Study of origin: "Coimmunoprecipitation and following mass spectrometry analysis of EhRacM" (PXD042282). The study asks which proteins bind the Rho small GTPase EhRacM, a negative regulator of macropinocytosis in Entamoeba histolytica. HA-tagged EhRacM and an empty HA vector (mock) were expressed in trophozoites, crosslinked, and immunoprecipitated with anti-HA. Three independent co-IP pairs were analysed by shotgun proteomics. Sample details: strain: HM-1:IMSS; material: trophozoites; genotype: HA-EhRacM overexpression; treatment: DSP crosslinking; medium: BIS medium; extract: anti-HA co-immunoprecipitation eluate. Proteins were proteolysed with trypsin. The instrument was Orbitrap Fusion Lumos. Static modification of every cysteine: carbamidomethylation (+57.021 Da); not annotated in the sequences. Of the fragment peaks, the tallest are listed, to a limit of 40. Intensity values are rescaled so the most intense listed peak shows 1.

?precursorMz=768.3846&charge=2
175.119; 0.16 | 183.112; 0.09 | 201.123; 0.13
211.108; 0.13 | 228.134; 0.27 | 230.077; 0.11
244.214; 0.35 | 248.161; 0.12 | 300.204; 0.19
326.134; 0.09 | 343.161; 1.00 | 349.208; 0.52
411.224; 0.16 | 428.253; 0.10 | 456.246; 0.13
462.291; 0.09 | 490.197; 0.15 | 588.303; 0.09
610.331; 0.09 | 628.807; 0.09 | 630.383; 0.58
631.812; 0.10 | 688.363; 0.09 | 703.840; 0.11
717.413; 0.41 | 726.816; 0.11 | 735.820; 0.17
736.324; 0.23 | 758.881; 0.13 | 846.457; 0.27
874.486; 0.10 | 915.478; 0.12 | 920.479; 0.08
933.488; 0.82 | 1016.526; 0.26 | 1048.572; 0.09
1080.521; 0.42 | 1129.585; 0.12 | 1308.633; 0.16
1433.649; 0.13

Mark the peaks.
211.108 b2-NH3; 228.134 b2; 230.077 int. ND; 248.161 y2; 326.134 b3-NH3; 343.161 b3; 349.208 y3; 428.253 a4; 456.246 b4; 462.291 y4; 490.197 int. NDLM[Oxidation]; 588.303 y11-H2O²⁺; 630.383 y6; 717.413 y7; 846.457 y8; 915.478 y9-H2O; 933.488 y9; 1016.526 y10-CH4SO; 1080.521 y10; 1308.633 y12

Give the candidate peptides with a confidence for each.
INDLM[Oxidation]SESPAITTK
Confidence in the match: very strong
Not ruled out: n/a

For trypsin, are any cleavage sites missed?
Zero missed sites.

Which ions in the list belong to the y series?
y2, y3, y4, y6, y7, y8, y9, y10 and y12.

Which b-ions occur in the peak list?
b2, b3 and b4.

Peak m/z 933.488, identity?
Peak m/z 933.488 -> y9: the last 9 residues (SESPAITTK), charge 1+.